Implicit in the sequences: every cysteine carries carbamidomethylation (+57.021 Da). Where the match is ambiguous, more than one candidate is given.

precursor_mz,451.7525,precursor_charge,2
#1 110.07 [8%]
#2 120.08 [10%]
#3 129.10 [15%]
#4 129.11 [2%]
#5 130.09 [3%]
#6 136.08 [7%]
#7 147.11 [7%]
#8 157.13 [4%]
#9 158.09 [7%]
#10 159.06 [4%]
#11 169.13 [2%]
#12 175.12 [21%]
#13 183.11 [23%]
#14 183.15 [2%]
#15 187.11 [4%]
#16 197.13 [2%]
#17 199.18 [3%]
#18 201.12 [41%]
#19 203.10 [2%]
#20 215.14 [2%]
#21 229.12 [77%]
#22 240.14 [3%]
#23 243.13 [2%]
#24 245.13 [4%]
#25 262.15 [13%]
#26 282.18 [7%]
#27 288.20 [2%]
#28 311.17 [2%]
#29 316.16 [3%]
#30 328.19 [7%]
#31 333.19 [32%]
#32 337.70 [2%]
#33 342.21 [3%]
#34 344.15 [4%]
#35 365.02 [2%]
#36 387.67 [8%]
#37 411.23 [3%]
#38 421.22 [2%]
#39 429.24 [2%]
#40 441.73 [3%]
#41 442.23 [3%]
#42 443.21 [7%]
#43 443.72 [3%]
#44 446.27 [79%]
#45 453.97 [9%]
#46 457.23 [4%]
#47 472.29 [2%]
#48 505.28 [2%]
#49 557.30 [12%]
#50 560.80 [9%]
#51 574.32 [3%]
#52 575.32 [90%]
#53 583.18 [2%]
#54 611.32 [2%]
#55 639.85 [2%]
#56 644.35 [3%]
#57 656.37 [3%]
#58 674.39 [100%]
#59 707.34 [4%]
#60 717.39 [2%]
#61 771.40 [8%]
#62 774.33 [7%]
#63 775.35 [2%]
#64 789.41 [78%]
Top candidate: LDVQ[Deamidated]LASR
Confidence: 99%
Mods: deamidation on Q4
Monoisotopic mass: 901.4869 Da
Intensity explained: 75%
Matched peaks:
#1 110.07 [8%] (none)
#2 120.08 [10%] (none)
#3 129.10 [15%] (none)
#4 129.11 [2%] (none)
#5 130.09 [3%] (none)
#6 136.08 [7%] (none)
#7 147.11 [7%] (none)
#8 157.13 [4%] (none)
#9 158.09 [7%] (y1-NH3)
#10 159.06 [4%] (none)
#11 169.13 [2%] (none)
#12 175.12 [21%] (y1)
#13 183.11 [23%] (none)
#14 183.15 [2%] (none)
#15 187.11 [4%] (none)
#16 197.13 [2%] (none)
#17 199.18 [3%] (none)
#18 201.12 [41%] (a2)
#19 203.10 [2%] (none)
#20 215.14 [2%] (internal-Q[Deamidated]L-CO)
#21 229.12 [77%] (b2)
#22 240.14 [3%] (none)
#23 243.13 [2%] (internal-Q[Deamidated]L)
#24 245.13 [4%] (y2-NH3)
#25 262.15 [13%] (y2)
#26 282.18 [7%] (none)
#27 288.20 [2%] (none)
#28 311.17 [2%] (none)
#29 316.16 [3%] (y3-NH3)
#30 328.19 [7%] (b3)
#31 333.19 [32%] (y3)
#32 337.70 [2%] (y6++)
#33 342.21 [3%] (internal-VQ[Deamidated]L)
#34 344.15 [4%] (internal-DVQ[Deamidated])
#35 365.02 [2%] (none)
#36 387.67 [8%] (none)
#37 411.23 [3%] (none)
#38 421.22 [2%] (none)
#39 429.24 [2%] (y4-NH3)
#40 441.73 [3%] (none)
#41 442.23 [3%] (none)
#42 443.21 [7%] (none)
#43 443.72 [3%] (none)
#44 446.27 [79%] (y4)
#45 453.97 [9%] (none)
#46 457.23 [4%] (b4)
#47 472.29 [2%] (none)
#48 505.28 [2%] (none)
#49 557.30 [12%] (y5-H2O)
#50 560.80 [9%] (none)
#51 574.32 [3%] (none)
#52 575.32 [90%] (y5)
#53 583.18 [2%] (none)
#54 611.32 [2%] (none)
#55 639.85 [2%] (none)
#56 644.35 [3%] (none)
#57 656.37 [3%] (none)
#58 674.39 [100%] (y6)
#59 707.34 [4%] (none)
#60 717.39 [2%] (none)
#61 771.40 [8%] (y7-H2O)
#62 774.33 [7%] (none)
#63 775.35 [2%] (none)
#64 789.41 [78%] (y7)

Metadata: Species sampled: Homo sapiens. Proteins were proteolysed with trypsin. The method of fragmentation was HCD.